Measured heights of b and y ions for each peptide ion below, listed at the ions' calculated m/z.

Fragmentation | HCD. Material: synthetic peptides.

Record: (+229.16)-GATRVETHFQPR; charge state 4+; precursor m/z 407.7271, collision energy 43
120.081	100	F immonium
136.589	1	y2++
175.119	47	y1
272.172	48	y2
287.192	12	b1
308.192	30	b4++
342.682	4	y5++
357.727	5	b5++
358.229	15	b2
400.230	19	y3
422.248	43	b6++
459.276	27	b3
472.772	13	b7++
541.301	7	b8++
547.299	42	y4
671.355	1	y11++
684.358	4	y5
785.405	2	y6
843.489	2	b6
944.536	2	b7

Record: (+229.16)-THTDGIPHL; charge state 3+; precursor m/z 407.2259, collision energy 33
132.102	7	y1
234.642	28	b2++
269.161	32	y2
285.166	14	b3++
331.218	26	b1
342.679	26	b4++
366.214	79	y3
371.190	100	b5++
427.732	35	b6++
468.277	37	b2
476.258	3	b7++
536.319	8	y5
544.788	3	b8++
651.346	7	y6
684.351	6	b4
741.373	26	b5
752.394	2	y7
854.457	26	b6

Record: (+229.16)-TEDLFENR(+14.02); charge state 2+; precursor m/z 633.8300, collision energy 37
189.135	100	y1
303.178	32	y2
331.218	15	b1
460.260	9	b2
575.287	52	b3
688.371	34	b4
692.373	19	y5
835.440	12	b5
936.442	9	y7
964.482	16	b6